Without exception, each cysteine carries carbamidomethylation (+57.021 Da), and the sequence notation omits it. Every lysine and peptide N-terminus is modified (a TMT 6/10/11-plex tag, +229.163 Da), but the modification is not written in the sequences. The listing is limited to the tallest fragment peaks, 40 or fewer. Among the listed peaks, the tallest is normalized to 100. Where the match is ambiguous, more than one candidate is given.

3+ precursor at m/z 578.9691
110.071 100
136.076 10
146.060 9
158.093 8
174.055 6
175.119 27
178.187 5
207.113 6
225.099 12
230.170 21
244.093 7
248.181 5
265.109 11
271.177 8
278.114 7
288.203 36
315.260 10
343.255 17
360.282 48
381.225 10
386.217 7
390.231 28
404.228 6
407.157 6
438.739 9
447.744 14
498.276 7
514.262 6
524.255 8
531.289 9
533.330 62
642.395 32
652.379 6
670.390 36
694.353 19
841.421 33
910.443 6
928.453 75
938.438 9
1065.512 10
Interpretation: IW[+3.9949]HHSFYNELR (fairly confident)
Matched intensity: 80%; Backbone bonds with an ion: 9 of 10; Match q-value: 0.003; Measured neutral mass: 1733.885 Da
Ion assignments: 110.071 -> immonium H; 136.076 -> immonium Y; 158.093 -> y1-NH3+; 175.119 -> y1+; 225.099 -> int(HS); 230.170 -> tag ion; 244.093 -> int(NE); 271.177 -> y2-NH3+; 278.114 -> int(YN); 288.203 -> y2+; 315.260 -> a1+; 343.255 -> b1+; 404.228 -> b4++; 407.157 -> int(YNE); 438.739 -> b5-H2O++; 447.744 -> b5++; 514.262 -> y4-NH3+; 524.255 -> y8-H2O++; 531.289 -> y4+; 533.330 -> b2+; 642.395 -> a3+; 652.379 -> b3-H2O+; 670.390 -> b3+; 694.353 -> y5+; 841.421 -> y6+; 910.443 -> y7-H2O+; 928.453 -> y7+; 1065.512 -> y8+

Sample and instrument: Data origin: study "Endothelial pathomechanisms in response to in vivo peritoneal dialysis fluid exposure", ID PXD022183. Sample species: Homo sapiens. Proteolysis was carried out with trypsin. Instrument and fragmentation method: Q Exactive, HCD.